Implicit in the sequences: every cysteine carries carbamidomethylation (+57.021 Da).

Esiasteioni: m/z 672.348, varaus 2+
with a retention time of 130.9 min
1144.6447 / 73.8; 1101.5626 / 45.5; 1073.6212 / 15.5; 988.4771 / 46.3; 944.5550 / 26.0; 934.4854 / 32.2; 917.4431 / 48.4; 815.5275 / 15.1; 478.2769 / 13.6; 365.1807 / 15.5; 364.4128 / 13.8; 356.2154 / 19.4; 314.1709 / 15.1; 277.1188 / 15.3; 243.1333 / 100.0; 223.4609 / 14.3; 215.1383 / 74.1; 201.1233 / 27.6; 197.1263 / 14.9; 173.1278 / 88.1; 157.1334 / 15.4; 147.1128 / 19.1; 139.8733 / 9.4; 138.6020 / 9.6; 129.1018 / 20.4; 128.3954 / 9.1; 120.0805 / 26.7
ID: LELAFEYLMSK [0.99]
Modified residues: none | Matched intensity: 54% | Backbone bonds with an ion: 5 of 10 | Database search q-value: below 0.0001 | From protein: Sorting nexin-17 (SNX17, Q15036) | Position in protein: 346-356 | Neutral mass: 1342.681 Da
Fragment annotation:
- 243.1333: b(2)
- 215.1383: a(2)
- 917.4431: y(7)
- 988.4771: y(8)
- 1101.5626: y(9)
- 120.0805: immonium F
- 129.1018: y(1)-H2O
- 356.2154: b(3)
- 147.1128: y(1)
- 365.1807: y(3)
- 277.1188: int(FE)
- 314.1709: int(ELA)

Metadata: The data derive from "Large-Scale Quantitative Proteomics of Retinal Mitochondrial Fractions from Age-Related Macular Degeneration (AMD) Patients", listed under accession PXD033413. The biological material was derived from Homo sapiens. The peptides come from proteins digested with trypsin. The spectra were recorded on Orbitrap Fusion Lumos.